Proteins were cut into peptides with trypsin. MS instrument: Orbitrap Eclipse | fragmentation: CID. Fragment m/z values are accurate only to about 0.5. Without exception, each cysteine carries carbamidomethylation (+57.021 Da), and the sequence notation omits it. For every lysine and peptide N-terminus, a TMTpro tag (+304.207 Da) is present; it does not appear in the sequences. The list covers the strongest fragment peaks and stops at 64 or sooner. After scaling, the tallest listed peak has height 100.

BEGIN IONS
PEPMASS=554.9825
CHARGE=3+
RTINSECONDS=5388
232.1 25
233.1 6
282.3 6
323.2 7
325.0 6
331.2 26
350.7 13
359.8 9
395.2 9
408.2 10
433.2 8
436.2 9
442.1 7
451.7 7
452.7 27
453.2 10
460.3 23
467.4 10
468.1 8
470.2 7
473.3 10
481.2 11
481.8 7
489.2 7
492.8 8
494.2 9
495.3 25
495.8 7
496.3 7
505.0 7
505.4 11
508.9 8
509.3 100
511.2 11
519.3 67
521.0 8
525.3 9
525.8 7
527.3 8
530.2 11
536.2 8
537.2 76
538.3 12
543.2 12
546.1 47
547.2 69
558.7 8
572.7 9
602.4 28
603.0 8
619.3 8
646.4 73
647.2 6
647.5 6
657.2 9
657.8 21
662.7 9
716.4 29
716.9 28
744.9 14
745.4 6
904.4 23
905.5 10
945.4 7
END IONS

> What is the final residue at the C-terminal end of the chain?
That is arginine (R).

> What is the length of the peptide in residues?
14 amino acid residues.

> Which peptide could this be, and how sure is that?
GLGSVADIVSEVGR, 99%

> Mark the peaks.
- y2, 232.1
- y3, 331.2
- y4, 460.3
- y5, 547.2
- y6, 646.4
- y9, 945.4
- y9^2+, 473.3
- b4, 619.3
- b7, 904.4
- b7^2+, 452.7
- b8^2+, 509.3
- b9^2+, 558.7
- b10^2+, 602.4
- b12^2+, 716.4
- b13^2+, 744.9
- b11-H2O^2+, 657.8
- y6 M+1, 647.2
- b7 M+1, 905.5

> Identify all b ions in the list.
b4, b7, b8, b9, b10, b12 and b13.

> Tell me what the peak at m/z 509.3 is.
The ion b8^2+ accounts for m/z 509.3: the first 8 residues (GLGSVADI), charge 2+.

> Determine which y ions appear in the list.
y2, y3, y4, y5, y6 and y9.